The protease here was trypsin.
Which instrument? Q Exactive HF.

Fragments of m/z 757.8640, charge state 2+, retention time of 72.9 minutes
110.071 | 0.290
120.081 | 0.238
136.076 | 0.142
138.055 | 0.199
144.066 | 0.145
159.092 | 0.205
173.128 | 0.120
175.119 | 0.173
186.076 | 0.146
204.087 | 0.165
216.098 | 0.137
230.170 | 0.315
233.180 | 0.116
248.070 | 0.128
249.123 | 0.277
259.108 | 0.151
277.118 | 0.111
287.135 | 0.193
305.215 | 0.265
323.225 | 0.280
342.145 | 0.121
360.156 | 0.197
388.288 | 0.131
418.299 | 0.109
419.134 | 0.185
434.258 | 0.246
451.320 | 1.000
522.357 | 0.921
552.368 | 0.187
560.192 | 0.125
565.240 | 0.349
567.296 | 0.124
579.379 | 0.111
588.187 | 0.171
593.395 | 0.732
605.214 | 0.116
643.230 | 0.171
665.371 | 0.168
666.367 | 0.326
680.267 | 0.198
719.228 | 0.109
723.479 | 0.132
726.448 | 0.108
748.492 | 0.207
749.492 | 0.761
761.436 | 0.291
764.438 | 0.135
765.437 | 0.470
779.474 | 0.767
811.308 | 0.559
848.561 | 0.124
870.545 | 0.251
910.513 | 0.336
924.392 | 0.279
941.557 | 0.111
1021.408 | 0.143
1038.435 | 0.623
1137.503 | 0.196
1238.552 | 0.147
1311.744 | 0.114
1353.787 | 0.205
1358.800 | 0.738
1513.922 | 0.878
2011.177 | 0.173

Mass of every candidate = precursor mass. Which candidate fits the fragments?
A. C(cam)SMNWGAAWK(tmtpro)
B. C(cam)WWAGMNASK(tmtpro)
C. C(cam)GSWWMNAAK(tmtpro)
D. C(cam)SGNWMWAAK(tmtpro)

Select D (C(cam)SGNWMWAAK(tmtpro)). The number of matched b and y ions is 3 for A, 1 for B, 3 for C and 8 for D.

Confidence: confident
Fragment annotation: 159.092 is W immonium; 248.070 is b2; 305.215 is cleaved tag; 419.134 is b4; 451.320 is y1; 522.357 is y2; 588.187 is b5-NH3; 593.395 is y3; 605.214 is b5; 719.228 is b6-NH3; 779.474 is y4; 910.513 is y5